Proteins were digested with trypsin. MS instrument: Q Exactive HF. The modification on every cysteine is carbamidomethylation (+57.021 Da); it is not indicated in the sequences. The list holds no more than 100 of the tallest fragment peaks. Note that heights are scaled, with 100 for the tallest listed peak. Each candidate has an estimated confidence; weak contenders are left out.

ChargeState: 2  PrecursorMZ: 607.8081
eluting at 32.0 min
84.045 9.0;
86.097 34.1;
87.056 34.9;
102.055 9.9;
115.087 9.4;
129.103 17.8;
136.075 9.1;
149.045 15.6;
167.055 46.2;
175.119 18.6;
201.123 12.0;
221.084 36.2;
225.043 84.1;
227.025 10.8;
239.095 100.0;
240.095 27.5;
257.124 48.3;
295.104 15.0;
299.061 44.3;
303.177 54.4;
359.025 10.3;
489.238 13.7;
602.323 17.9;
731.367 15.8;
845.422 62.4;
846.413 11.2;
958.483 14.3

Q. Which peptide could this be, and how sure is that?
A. AANLNELADGAR [0.99]

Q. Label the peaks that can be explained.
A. 84.045 = immonium E-H2O | 86.097 = immonium L/I | 87.056 = immonium N | 102.055 = immonium E | 115.087 = a(2) | 175.119 = y(1) | 240.095 = b(3)-NH3 | 257.124 = b(3) | 303.177 = y(3) | 489.238 = y(5) | 602.323 = y(6) | 731.367 = y(7) | 958.483 = y(9)

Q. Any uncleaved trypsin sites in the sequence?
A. No, none.